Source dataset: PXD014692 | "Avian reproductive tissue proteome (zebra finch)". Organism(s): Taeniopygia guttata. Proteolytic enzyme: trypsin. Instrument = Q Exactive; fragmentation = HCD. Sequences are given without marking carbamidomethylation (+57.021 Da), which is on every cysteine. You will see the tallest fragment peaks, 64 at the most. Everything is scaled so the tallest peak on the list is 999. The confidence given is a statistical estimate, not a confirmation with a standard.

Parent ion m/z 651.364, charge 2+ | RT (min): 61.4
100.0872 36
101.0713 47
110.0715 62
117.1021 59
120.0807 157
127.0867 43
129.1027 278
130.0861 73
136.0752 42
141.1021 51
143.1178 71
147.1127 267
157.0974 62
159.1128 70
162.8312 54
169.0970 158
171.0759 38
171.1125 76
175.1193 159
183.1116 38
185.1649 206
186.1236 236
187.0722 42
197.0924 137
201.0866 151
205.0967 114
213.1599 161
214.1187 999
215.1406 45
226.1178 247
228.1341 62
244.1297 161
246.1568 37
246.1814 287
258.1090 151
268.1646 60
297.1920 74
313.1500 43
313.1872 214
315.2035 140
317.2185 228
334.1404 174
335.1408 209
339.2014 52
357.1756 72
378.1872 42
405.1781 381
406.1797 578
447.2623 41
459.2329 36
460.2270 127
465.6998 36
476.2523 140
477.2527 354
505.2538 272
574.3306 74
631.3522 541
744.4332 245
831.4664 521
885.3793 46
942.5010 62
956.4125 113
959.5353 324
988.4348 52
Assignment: VGSVQSLGGTGALR [99%]
Formula: C54H96N18O19 | Matched intensity: 27% | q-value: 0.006 | Protein: Aspartate aminotransferase (GOT1, A0A674G9P5) | Location: 409-422 | Order not shown by the fragments: V1-G2, G9-L13
Peak identities:
100.0872 36 unknown
101.0713 47 imm. Q
110.0715 62 unknown
117.1021 59 unknown
120.0807 157 unknown
127.0867 43 unknown
129.1027 278 a2
130.0861 73 unknown
136.0752 42 unknown
141.1021 51 unknown
143.1178 71 unknown
147.1127 267 unknown
157.0974 62 b2
159.1128 70 unknown
162.8312 54 unknown
169.0970 158 unknown
171.0759 38 unknown
171.1125 76 unknown
175.1193 159 y1
183.1116 38 unknown
185.1649 206 unknown
186.1236 236 unknown
187.0722 42 unknown
197.0924 137 unknown
201.0866 151 unknown
205.0967 114 unknown
213.1599 161 unknown
214.1187 999 unknown
215.1406 45 unknown
226.1178 247 b3-H2O
228.1341 62 int. LGG
244.1297 161 b3
246.1568 37 unknown
246.1814 287 unknown
258.1090 151 unknown
268.1646 60 unknown
297.1920 74 unknown
313.1500 43 unknown
313.1872 214 unknown
315.2035 140 unknown
317.2185 228 unknown
334.1404 174 unknown
335.1408 209 unknown
339.2014 52 unknown
357.1756 72 unknown
378.1872 42 unknown
405.1781 381 unknown
406.1797 578 unknown
447.2623 41 unknown
459.2329 36 unknown
460.2270 127 unknown
465.6998 36 unknown
476.2523 140 unknown
477.2527 354 unknown
505.2538 272 unknown
574.3306 74 y6
631.3522 541 y7
744.4332 245 y8
831.4664 521 y9
885.3793 46 unknown
942.5010 62 y10-NH3
956.4125 113 unknown
959.5353 324 y10
988.4348 52 unknown